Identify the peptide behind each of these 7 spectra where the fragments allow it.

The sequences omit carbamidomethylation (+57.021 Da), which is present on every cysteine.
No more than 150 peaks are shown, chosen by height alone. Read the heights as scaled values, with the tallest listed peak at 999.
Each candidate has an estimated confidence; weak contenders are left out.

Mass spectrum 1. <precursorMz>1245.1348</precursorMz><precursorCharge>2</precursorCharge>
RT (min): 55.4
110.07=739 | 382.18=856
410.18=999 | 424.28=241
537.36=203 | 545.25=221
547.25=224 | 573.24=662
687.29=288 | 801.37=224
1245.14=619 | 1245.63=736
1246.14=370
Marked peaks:
- y4, 424.28
- y5 +L, 537.36
- b4, 410.18
- b5 +Y, 573.24
- b6 +N, 687.29
- a4, 382.18
- a5, 545.25
- p^2, 1245.14
- imm. H, 110.07
- p^2+i, 1245.63
- p^2+2i, 1246.14
Best hit: SNAHYNLQNAFNLAEQHLGLTK[Label:13C(6)]
Assignment confidence: 60%
Not ruled out: none of these (40%)

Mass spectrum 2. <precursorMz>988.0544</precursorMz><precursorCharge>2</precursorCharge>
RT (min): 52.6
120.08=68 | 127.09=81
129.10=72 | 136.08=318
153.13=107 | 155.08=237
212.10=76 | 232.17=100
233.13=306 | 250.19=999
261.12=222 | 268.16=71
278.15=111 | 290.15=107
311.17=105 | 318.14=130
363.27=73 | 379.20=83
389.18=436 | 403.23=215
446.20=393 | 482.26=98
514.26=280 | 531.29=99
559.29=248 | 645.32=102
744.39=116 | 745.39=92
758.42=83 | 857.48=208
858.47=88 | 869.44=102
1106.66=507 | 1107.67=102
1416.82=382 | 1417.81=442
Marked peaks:
- y1 +K[Label:13C(6)], 153.13
- y2 +P, 250.19
- y3 +I, 363.27
- y10, 1106.66
- y13 +PNV, 1416.82
- b3 +IGP, 268.16
- b5 +YQ, 559.29
- b8 +PNV, 869.44
- y2-18, 232.17
- a5, 531.29
- internal PNV, 311.17
- internal GPY, 318.14
- internal PYQ, 389.18
- internal GPYQ, 446.20
- internal PVGID, 482.26
- internal PVGIDY, 645.32
- imm. Y, 136.08
- y10+i, 1107.67
- y13+i, 1417.81
Best hit: IGPYQPNVPVGIDYVIPK[Label:13C(6)]
Assignment confidence: 90%
Error: +1.0 ppm
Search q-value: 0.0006

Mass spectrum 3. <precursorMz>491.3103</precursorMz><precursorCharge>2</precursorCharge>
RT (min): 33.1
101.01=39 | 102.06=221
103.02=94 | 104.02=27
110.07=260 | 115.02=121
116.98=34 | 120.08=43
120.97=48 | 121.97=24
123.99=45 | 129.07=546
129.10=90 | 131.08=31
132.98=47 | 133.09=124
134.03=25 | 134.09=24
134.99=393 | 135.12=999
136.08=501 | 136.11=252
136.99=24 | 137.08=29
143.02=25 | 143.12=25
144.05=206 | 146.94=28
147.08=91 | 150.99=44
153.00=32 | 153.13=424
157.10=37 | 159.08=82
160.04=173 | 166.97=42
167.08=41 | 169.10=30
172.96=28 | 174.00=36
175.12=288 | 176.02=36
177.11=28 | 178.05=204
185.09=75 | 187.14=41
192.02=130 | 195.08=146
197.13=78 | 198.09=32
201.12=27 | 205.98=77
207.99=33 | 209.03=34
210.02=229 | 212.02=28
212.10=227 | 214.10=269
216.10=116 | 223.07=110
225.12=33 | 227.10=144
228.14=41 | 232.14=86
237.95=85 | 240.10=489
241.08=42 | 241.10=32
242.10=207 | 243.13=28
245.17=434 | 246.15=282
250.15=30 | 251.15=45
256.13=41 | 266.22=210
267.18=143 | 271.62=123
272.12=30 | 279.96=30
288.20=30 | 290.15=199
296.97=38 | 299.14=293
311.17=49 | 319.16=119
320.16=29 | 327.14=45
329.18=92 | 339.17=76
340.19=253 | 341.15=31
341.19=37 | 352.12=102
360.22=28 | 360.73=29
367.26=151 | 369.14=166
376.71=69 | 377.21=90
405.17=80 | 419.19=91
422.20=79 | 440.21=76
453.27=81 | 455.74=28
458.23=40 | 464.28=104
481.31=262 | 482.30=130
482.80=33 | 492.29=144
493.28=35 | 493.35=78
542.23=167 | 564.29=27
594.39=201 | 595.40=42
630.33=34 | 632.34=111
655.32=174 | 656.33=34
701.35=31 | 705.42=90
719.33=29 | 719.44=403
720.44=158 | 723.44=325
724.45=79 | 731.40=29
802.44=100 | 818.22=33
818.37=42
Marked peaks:
- y1 +K[Label:13C(6)], 153.13
- y2 +N, 267.18
- y4 +LL, 493.35
- y6 +PE, 719.44
- y6^2, 360.22
- y1-18, 135.12
- y1-17, 136.11
- y2-17, 250.15
- b2-18, 245.17
- b2-17, 246.15
- p-18^2, 482.30
- imm. E, 102.06
- p-18^2+i, 482.80
- y6+i, 720.44
Best hit: QK[Label:13C(6)]PELLNK[Label:13C(6)]
Assignment confidence: 98%
Error: +0.3 ppm
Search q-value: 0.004

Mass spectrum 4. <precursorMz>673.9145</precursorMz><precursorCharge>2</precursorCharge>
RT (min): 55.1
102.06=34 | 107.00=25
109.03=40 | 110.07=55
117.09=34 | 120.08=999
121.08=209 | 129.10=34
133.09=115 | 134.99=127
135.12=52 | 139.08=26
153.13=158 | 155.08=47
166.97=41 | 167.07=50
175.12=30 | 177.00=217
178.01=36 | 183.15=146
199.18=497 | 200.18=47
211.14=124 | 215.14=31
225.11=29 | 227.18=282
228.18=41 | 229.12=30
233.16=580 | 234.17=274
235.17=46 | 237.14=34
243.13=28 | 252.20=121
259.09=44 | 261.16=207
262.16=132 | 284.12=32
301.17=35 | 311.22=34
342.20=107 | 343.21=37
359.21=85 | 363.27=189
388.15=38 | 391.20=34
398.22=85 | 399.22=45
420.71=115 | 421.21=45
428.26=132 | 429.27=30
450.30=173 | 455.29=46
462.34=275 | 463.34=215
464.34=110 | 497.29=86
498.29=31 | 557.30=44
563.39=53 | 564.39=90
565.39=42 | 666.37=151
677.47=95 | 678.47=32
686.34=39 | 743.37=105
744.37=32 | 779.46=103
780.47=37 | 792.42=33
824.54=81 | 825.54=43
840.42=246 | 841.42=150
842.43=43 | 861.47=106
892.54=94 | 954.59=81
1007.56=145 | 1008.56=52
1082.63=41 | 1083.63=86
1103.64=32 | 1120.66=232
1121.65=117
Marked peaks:
- y1 +K[Label:13C(6)], 153.13
- y3 +PI, 363.27
- y4 +S, 450.30
- y6 +SE, 666.37
- y7 +I, 779.46
- y8 +L, 892.54
- y9 +D, 1007.56
- y10 +L, 1120.66
- b2 +II, 227.18
- b4 +LD, 455.29
- y1-18, 135.12
- y10-17, 1103.64
- a2, 199.18
- internal ILD, 342.20
- imm. E, 102.06
- a2+i, 200.18
- b2+i, 228.18
- internal ILD+i, 343.21
- y7+i, 780.47
- y9+i, 1008.56
- y10+i, 1121.65
Best hit: IILDLISESPIK[Label:13C(6)]
Assignment confidence: 99%
Error: -1.4 ppm
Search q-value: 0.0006

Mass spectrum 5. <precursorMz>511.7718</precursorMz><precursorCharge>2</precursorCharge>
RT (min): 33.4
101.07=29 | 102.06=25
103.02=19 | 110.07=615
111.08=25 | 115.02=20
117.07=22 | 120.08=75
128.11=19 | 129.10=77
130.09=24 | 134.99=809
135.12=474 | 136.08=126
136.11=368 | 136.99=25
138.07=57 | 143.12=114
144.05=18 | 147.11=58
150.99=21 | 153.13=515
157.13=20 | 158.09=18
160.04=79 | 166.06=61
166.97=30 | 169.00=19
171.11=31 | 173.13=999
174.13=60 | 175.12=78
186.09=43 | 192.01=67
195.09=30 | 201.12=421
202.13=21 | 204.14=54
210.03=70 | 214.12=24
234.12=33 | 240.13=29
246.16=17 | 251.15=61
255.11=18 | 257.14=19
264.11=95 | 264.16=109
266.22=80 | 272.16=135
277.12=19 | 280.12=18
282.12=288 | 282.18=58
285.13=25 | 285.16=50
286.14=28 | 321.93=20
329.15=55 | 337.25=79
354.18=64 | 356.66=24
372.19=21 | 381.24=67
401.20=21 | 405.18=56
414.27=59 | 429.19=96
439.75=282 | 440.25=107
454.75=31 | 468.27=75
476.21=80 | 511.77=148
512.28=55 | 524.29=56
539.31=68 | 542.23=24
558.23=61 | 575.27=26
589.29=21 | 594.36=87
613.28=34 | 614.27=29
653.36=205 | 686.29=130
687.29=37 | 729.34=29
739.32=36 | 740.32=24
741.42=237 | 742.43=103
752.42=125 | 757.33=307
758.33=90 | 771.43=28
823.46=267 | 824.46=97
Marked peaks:
- y1 +K[Label:13C(6)], 153.13
- y2 +I, 266.22
- y3 +A, 337.25
- y5 +EQ, 594.36
- y6 +F, 741.42
- y7^2 +H, 439.75
- b3 +SGH, 282.12
- b4 +F, 429.19
- b5 +E, 558.23
- b6 +Q, 686.29
- b7 +A, 757.33
- y1-18, 135.12
- y1-17, 136.11
- b3-18, 264.11
- b7-18, 739.32
- a2, 117.07
- a4, 401.20
- a7, 729.34
- p^2, 511.77
- internal EQA, 329.15
- internal FEQ, 405.18
- internal FEQA, 476.21
- internal HFEQ, 542.23
- imm. Q, 101.07
- imm. E, 102.06
- imm. H, 110.07
- imm. F, 120.08
- imm. H+i, 111.08
- y7^2+i, 440.25
- b6+i, 687.29
- b7-18+i, 740.32
- y6+i, 742.43
- b7+i, 758.33
Best hit: SGHFEQAIK[Label:13C(6)]
Assignment confidence: 99%
Error: +0.2 ppm
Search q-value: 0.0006

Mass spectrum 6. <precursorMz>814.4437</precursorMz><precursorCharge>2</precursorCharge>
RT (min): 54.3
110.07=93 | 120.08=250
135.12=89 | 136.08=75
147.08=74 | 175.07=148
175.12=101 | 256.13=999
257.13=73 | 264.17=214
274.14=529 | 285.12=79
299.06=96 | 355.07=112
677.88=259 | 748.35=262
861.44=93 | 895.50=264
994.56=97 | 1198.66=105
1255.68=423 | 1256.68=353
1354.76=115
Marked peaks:
- y7, 895.50
- y8 +V, 994.56
- y10 +GF, 1198.66
- y11 +G, 1255.68
- y12 +V, 1354.76
- y12^2, 677.88
- b2 +SS, 175.07
- b3 +V, 274.14
- y1-18, 135.12
- y2-18, 264.17
- b3-18, 256.13
- a2, 147.08
- imm. H, 110.07
- imm. F, 120.08
- imm. Y, 136.08
- b3-18+i, 257.13
- y11+i, 1256.68
Best hit: SSVVGGFVSHYLLEK[Label:13C(6)]
Assignment confidence: 90%
Error: +1.0 ppm
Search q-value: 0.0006

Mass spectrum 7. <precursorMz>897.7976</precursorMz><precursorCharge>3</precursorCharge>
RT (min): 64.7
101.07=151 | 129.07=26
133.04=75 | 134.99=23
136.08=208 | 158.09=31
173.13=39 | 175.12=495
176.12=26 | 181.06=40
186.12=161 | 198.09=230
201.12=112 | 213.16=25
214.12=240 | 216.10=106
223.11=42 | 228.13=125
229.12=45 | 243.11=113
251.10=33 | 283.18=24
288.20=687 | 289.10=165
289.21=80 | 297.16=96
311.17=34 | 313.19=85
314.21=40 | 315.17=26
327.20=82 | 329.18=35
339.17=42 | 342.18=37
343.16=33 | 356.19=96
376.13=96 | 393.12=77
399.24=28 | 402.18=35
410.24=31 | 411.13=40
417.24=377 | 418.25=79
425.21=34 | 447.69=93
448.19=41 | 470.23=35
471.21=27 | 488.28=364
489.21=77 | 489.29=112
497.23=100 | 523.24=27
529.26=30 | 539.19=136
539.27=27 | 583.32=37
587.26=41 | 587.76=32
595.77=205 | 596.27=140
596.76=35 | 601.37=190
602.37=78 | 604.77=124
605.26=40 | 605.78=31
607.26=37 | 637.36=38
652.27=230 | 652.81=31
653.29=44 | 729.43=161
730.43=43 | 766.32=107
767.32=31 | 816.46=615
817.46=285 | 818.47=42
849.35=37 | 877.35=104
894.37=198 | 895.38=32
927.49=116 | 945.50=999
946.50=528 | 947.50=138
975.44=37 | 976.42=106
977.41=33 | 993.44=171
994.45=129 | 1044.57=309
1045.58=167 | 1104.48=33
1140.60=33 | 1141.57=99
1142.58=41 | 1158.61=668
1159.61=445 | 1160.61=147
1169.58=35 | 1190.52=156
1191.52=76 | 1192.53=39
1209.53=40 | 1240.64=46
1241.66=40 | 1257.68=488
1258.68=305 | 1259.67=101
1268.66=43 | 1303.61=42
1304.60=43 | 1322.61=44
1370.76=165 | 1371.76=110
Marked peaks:
- y1 +R, 175.12
- y2 +I, 288.20
- y3 +E, 417.24
- y4 +A, 488.28
- y5 +L, 601.37
- y6 +Q, 729.43
- y7 +S, 816.46
- y8 +E, 945.50
- y9 +V, 1044.57
- y10 +N, 1158.61
- y1-17, 158.09
- y3-18, 399.24
- y8-18, 927.49
- y10-18, 1140.60
- internal NV-28, 186.12
- internal SQ-18, 198.09
- internal VE-28, 201.12
- internal NV, 214.12
- internal SQ, 216.10
- internal YS-28, 223.11
- internal VE, 229.12
- internal YS, 251.10
- internal SQL-18, 311.17
- internal QLA, 313.19
- internal SQL, 329.18
- internal NVE, 343.16
- imm. Q, 101.07
- imm. Y, 136.08
- y1+i, 176.12
- y2+i, 289.21
- y3+i, 418.25
- y4+i, 489.29
- y5+i, 602.37
- y6+i, 730.43
- y7+i, 817.46
- y7+2i, 818.47
- y8+i, 946.50
- y8+2i, 947.50
- y10+i, 1159.61
- y10+2i, 1160.61
Best hit: RYSSQLAQMQGLIGNVESQLAEIR
Assignment confidence: 85%
Not ruled out: none of these (15%)
Error: -3.7 ppm
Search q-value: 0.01

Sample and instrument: Source organism: Mus musculus. The study asks whether TET1 has catalytic activity-independent functions at bivalent genes in mouse embryonic stem cells by mapping its protein interactome. FLAG-tagged TET1 immunoprecipitates were compared with empty-vector immunoprecipitates by SILAC, in two label-swapped biological replicates. FLAG immunoprecipitation, SDS elution, SDS-PAGE with 5-7 gel slices per lane, trypsin digestion; nano reverse-phase C18 LC, LTQ-Orbitrap Velos with CID; SILAC light versus heavy (Lys6 or Lys8/Arg10) label swap. Conditions of this sample: material: embryonic stem cells; silac mix: Tet1 FLAG IP (light) vs empty vector IP (heavy). Protein cleavage by trypsin. Fragmentation was carried out by HCD, with LTQ Orbitrap Velos as the instrument.